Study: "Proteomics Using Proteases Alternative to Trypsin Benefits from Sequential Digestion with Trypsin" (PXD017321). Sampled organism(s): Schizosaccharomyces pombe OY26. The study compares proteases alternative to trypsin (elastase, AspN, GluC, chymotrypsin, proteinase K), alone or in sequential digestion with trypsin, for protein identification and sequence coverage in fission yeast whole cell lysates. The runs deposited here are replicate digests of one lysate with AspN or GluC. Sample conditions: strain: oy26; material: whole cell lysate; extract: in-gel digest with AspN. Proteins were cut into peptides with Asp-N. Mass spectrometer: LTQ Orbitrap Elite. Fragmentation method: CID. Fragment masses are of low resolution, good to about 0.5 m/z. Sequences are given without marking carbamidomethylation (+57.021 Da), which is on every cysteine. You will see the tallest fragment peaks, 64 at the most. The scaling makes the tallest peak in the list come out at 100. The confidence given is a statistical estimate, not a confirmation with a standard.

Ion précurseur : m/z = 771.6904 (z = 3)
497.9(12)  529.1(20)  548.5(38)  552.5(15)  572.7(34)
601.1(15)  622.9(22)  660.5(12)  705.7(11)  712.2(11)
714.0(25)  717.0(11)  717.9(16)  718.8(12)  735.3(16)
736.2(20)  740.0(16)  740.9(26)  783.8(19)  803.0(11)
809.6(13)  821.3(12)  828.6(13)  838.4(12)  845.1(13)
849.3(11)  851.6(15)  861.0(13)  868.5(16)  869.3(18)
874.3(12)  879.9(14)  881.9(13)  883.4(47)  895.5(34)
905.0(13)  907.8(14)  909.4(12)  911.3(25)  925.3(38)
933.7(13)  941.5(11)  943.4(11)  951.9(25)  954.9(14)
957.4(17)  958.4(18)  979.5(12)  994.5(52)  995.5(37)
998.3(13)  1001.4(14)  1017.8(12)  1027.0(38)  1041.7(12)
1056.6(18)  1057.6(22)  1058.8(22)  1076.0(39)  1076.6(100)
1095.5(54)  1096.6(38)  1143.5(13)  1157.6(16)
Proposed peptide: DEGYSPVFVTPPTNSPYAEVSG
Probability: 0.60
Not ruled out: something unlisted (0.40)
Interpreted peaks:
1095.5	b10+
994.5	b9+
1076.0	b20++
1027.0	b19++
1096.6	b10+ iso1
995.5	b9+ iso1
895.5	b8+
809.6	y8+
845.1	b16++